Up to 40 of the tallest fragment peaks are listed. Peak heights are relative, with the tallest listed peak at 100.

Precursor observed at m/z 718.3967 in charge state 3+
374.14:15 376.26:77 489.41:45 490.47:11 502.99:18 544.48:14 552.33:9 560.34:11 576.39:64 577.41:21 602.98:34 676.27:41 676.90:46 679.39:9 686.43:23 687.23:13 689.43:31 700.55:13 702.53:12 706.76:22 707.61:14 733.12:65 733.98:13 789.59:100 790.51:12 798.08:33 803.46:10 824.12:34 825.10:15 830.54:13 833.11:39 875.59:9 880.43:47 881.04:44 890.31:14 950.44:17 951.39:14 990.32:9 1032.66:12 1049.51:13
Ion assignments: y1+ = 376.26, y2+ = 489.41, y2+ 13C = 490.47, b7-H2O++ = 552.33, y3+ = 576.39, y3+ 13C = 577.41, b9++ = 676.27, y4+ = 689.43, b10++ = 733.12, b11++ = 789.59, b12++ = 833.11, y7+ = 1032.66
Candidates: {"(tmt)-M(ox)LHYMTVDDLLSLK(tmt)": "fair, 75%", "(tmt)-MLHYM(ox)TVDDLLSLK(tmt)": "speculative, 20%"}
Localization is not certain.
From protein: Liprin-beta-1 (PPFIBP1, Q86W92) | Protein positions: 749-762 | Neutral mass: 2152.168 Da

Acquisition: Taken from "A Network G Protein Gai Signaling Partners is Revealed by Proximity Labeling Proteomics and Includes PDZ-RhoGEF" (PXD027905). The material is from Homo sapiens. The proteins were cleaved with trypsin. These are CID spectra acquired on Orbitrap Fusion. Fragment tolerance: 0.5 m/z.